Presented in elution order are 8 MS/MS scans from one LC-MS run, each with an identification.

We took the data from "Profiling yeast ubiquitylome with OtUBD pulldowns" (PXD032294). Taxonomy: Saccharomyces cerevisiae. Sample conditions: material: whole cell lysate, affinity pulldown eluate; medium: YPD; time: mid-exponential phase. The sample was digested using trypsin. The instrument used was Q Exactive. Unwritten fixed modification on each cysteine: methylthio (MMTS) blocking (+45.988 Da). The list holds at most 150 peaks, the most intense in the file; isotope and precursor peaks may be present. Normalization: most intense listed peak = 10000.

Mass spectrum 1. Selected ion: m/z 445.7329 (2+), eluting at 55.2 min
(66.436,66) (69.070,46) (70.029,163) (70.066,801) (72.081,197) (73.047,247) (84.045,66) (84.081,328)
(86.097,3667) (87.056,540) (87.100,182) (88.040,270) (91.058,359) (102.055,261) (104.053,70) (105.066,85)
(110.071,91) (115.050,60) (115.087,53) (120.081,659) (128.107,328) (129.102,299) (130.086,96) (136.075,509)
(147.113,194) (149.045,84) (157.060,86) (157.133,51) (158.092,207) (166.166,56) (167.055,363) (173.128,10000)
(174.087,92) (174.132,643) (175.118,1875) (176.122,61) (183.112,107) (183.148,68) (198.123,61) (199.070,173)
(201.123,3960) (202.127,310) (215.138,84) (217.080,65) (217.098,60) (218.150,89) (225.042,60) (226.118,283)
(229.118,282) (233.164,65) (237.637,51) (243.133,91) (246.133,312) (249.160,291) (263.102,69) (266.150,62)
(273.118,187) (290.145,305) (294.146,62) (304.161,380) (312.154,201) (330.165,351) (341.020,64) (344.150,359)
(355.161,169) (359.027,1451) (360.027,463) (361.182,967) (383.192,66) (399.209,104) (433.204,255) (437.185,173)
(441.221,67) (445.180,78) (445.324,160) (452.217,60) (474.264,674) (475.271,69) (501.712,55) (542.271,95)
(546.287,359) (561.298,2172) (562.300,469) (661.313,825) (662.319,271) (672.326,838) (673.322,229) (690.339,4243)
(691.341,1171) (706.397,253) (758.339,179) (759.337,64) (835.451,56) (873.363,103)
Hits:
  SIESLADR | high, 99%
PTMs: none
Organism: Saccharomyces cerevisiae
Assigned peaks: immonium E-H2O (84.045) | immonium L/I (86.097) | immonium L/I isotope (87.100) | immonium D (88.040) | immonium E (102.055) | y1-NH3+ (158.092) | a2+ (173.128) | a2+ isotope (174.132) | y1+ (175.118) | y1+ isotope (176.122) | b2-H2O+ (183.112) | internal ES-H2O (199.070) | b2+ (201.123) | b2+ isotope (202.127) | internal IE-CO (215.138) | internal ES (217.080) | y4++ (237.637) | internal IE (243.133) | y2-NH3+ (273.118) | y2+ (290.145) | b3-H2O+ (312.154) | b3+ (330.165) | y3+ (361.182) | y4+ (474.264) | y4+ isotope (475.271) | y5+ (561.298) | y5+ isotope (562.300) | y6-H2O+ (672.326) | y6+ (690.339) | y6+ isotope (691.341)

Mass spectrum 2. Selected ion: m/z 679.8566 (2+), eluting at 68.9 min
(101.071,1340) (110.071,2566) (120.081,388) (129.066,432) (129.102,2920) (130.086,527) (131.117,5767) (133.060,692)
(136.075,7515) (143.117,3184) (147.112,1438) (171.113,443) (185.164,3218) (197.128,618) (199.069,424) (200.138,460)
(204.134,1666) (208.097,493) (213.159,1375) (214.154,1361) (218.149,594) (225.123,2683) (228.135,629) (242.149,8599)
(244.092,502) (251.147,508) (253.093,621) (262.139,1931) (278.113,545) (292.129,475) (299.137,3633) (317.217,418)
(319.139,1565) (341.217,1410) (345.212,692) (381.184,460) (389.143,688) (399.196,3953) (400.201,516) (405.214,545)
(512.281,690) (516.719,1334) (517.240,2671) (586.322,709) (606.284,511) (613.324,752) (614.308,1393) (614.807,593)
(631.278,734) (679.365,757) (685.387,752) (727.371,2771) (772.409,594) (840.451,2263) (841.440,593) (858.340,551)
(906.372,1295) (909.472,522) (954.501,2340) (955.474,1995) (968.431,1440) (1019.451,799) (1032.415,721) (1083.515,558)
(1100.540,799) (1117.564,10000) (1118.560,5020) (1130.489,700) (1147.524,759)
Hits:
  IQYNLNTLHDK | high, 99%
PTMs: none
Organism: Saccharomyces cerevisiae
Assigned peaks: immonium Q (101.071) | immonium H (110.071) | y1-H2O+ (129.102) | y1-NH3+ (130.086) | immonium Y (136.075) | y1+ (147.112) | internal NL-CO (200.138) | a2+ (214.154) | b2-NH3+ (225.123) | internal NL (228.135) | b2+ (242.149) | internal LH (251.147) | internal HD (253.093) | y2+ (262.139) | internal YN (278.113) | internal QY (292.129) | y3-H2O+ (381.184) | y3+ (399.196) | y3+ isotope (400.201) | b3+ (405.214) | y4+ (512.281) | y5+ (613.324) | y10-H2O++ (614.308) | y10-H2O++ isotope (614.807) | y6+ (727.371) | y7+ (840.451) | y8+ (954.501) | y9-NH3+ (1100.540) | y9+ (1117.564) | y9+ isotope (1118.560)

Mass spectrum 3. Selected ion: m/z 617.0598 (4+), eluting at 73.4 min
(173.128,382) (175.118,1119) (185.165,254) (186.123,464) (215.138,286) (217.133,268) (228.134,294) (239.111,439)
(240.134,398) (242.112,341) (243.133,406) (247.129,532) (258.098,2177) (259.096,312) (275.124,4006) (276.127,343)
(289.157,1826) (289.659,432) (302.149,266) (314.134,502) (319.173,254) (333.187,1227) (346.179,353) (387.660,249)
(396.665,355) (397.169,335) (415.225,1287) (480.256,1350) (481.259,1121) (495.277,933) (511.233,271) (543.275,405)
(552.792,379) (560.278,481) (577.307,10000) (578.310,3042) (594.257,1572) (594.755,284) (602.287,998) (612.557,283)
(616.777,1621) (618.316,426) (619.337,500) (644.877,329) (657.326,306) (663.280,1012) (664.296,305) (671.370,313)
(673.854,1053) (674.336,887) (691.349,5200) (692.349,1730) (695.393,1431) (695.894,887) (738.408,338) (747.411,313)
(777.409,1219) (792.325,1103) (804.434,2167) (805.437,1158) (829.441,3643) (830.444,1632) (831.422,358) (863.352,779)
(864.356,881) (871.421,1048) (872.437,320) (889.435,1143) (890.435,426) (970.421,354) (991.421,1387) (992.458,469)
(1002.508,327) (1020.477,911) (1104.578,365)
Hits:
  HHTSAEEAQKLEDGKINPFTGR | high, 99%
PTMs: none
Organism: Saccharomyces cerevisiae
Assigned peaks: y1+ (175.118) | internal GK (186.123) | internal LE-CO (215.138) | internal IN (228.134) | internal HT (239.111) | internal LE (243.133) | a2+ (247.129) | b2+ (275.124) | b2+ isotope (276.127) | y5++ (289.157) | y5++ isotope (289.659) | y3+ (333.187) | y6++ (346.179) | b7-H2O++ (387.660) | b7++ (396.665) | b7++ isotope (397.169) | y4+ (480.256) | y9++ (495.277) | y10++ (552.792) | y5-NH3+ (560.278) | y5+ (577.307) | y5+ isotope (578.310) | p-H2O++++ (612.557) | b6+ (663.280) | y12++ (673.854) | y6+ (691.349) | y6+ isotope (692.349) | b7+ (792.325) | y7+ (804.434) | y7+ isotope (805.437) | b9+ (991.421) | y10+ (1104.578)

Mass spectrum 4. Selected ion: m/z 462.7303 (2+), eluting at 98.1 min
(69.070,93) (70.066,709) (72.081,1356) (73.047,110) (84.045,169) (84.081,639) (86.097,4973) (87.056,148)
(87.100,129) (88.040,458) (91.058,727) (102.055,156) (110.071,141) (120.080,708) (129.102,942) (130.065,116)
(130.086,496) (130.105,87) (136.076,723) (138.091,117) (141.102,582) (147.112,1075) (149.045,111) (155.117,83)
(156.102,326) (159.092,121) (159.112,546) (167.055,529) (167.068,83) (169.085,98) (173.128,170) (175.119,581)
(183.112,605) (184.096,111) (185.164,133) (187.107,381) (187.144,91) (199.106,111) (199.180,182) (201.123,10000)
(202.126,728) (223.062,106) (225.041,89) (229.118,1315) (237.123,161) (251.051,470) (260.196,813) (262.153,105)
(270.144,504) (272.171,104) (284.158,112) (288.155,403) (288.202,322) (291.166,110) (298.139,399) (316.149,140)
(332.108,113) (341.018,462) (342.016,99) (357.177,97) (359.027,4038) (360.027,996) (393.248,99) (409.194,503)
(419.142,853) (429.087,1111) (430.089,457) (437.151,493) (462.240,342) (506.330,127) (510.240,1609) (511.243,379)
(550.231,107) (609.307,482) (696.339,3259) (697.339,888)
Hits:
  DLSVTCIK | high, 99%
PTMs: only the fixed ones
Organism: Saccharomyces cerevisiae
Assigned peaks: immonium V (72.081) | immonium K-NH3 (84.081) | immonium L/I (86.097) | immonium L/I isotope (87.100) | a1+ (88.040) | y1-H2O+ (129.102) | y1-NH3+ (130.086) | y1-H2O+ isotope (130.105) | y1+ (147.112) | internal SV-CO (159.112) | internal SV (187.107) | a2+ (201.123) | a2+ isotope (202.126) | b2+ (229.118) | internal TC (251.051) | y2+ (260.196) | a3+ (288.155) | b3-H2O+ (298.139) | b3+ (316.149) | y3+ (409.194) | internal SVTC (437.151) | y4+ (510.240) | y4+ isotope (511.243) | y5+ (609.307) | y6+ (696.339) | y6+ isotope (697.339)

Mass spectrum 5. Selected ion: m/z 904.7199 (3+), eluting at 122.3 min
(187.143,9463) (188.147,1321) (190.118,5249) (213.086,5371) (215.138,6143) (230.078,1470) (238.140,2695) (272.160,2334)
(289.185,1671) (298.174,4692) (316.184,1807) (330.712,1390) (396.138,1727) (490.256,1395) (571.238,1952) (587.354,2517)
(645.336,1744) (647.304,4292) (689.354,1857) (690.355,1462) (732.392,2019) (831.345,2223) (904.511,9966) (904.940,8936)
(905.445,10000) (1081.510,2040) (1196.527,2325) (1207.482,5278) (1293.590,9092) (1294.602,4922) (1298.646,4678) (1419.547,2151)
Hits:
  KPDDDPYSSSDPDPDFDSLEDSLR | fairly high, 90%
PTMs: none
Organism: Saccharomyces cerevisiae
Assigned peaks: y4+ (490.256) | b5+ (571.238) | y11++ (647.304) | y6+ (732.392) | b7+ (831.345) | y9+ (1081.510) | y10+ (1196.527) | b11+ (1207.482) | y11+ (1293.590) | y11+ isotope (1294.602) | b13+ (1419.547)

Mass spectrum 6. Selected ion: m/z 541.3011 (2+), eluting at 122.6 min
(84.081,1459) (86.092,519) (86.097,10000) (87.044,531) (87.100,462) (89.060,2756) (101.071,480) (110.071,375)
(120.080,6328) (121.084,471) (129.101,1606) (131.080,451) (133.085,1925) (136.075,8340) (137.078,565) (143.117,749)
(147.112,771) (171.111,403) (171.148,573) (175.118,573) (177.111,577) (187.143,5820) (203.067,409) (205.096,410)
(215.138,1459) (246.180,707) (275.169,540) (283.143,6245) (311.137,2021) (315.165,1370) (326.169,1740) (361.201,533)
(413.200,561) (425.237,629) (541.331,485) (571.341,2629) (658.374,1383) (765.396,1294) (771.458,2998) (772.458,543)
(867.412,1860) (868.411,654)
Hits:
  YFLSPLDVK | high, 99%
PTMs: none
Organism: Saccharomyces cerevisiae
Assigned peaks: immonium K-NH3 (84.081) | immonium L/I (86.097) | immonium L/I isotope (87.100) | immonium F (120.080) | immonium F isotope (121.084) | y1-H2O+ (129.101) | immonium Y (136.075) | immonium Y isotope (137.078) | y1+ (147.112) | y2+ (246.180) | a2+ (283.143) | b2+ (311.137) | internal PLD (326.169) | y3+ (361.201) | internal SPLD (413.200) | internal PLDV (425.237) | y5+ (571.341) | y6+ (658.374) | y7+ (771.458) | y7+ isotope (772.458)

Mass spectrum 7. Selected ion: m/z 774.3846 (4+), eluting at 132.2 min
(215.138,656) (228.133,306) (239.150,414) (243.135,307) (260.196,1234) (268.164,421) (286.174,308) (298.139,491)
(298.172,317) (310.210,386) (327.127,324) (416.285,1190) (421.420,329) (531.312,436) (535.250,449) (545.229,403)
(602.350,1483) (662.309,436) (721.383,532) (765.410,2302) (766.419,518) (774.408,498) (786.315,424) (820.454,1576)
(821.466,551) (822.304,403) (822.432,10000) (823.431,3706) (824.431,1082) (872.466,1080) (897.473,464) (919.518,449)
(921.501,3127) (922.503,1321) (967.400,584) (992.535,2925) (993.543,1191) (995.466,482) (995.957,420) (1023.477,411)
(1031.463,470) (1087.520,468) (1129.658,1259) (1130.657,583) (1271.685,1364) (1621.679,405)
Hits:
  GAKPAECTYLEAHKDTDLLAVGYADGVIK | fairly high, 90%
PTMs: only the fixed ones
Organism: Saccharomyces cerevisiae
Assigned peaks: internal LE-CO (215.138) | internal AVG (228.133) | b3-H2O+ (239.150) | internal LE (243.135) | y2+ (260.196) | internal PAE (298.139) | y4+ (416.285) | y5+ (531.312) | y6+ (602.350) | y7+ (765.410) | y7+ isotope (766.419) | y8+ (822.432) | y8+ isotope (823.431) | y8+ 2nd isotope (824.431) | y9+ (921.501) | y9+ isotope (922.503) | b9+ (967.400) | y10+ (992.535) | y10+ isotope (993.543) | b20++ (1087.520)

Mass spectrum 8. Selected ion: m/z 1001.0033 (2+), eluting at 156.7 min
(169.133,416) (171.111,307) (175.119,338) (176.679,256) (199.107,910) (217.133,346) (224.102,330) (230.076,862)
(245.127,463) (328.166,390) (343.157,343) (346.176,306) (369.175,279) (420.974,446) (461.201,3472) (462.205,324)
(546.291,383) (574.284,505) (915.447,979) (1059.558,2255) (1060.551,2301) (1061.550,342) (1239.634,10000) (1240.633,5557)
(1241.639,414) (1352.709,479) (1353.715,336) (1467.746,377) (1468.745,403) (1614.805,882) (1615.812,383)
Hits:
  TSPTFDIPNISYIEFTR | fairly high, 90%
PTMs: none
Organism: Saccharomyces cerevisiae
Assigned peaks: internal PT-CO (171.111) | y1+ (175.119) | internal PT (199.107) | internal PTF-H2O (328.166) | internal PTF (346.176) | b4-H2O+ (369.175) | internal PTFD (461.201) | internal PTFD isotope (462.205) | internal PTFDI (574.284) | y7+ (915.447) | y10+ (1239.634) | y10+ isotope (1240.633) | y10+ 2nd isotope (1241.639) | y11+ (1352.709) | y11+ isotope (1353.715) | y12+ (1467.746) | y12+ isotope (1468.745) | y13+ (1614.805) | y13+ isotope (1615.812)